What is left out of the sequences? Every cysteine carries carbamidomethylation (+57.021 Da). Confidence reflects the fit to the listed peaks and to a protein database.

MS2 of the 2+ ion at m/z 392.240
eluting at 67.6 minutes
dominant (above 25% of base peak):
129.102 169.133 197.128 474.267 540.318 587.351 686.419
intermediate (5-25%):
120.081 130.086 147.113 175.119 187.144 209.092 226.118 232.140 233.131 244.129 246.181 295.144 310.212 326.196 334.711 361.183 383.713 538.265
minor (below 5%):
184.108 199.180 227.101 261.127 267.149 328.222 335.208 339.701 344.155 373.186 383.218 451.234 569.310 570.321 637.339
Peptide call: PVILEGR
ID confidence: firm
Formula: C35H62N10O10; Matched intensity: 59%; Cleavages seen: 6 of 6; Order taken from the database: none
Annotated peaks:
y1	175.119
y2	232.140
y3	361.183
y4	474.267
y5	587.351
y6	686.419
b2	197.128
b3	310.212
y3-17	344.155
y5-17	570.321
y6-18^2	334.711
a2	169.133

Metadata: Protease used: trypsin. Acquisition details: instrument Orbitrap Exploris 480, fragmentation HCD.